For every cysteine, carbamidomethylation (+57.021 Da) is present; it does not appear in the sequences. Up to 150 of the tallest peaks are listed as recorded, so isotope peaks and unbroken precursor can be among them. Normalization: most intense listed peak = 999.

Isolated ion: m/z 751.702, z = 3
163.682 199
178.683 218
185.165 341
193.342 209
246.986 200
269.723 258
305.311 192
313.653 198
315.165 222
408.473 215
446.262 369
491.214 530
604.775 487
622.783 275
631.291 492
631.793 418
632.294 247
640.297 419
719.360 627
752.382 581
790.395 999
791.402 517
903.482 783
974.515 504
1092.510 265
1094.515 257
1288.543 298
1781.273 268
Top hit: no reliable match

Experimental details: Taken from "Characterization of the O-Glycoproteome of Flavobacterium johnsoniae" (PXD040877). Origin (species): Flavobacterium johnsoniae UW101. Sample conditions: strain: UW101; extract: SDS-PAGE gel bands, trypsin digest. Digested with trypsin. Spectrometer: Orbitrap Fusion Lumos.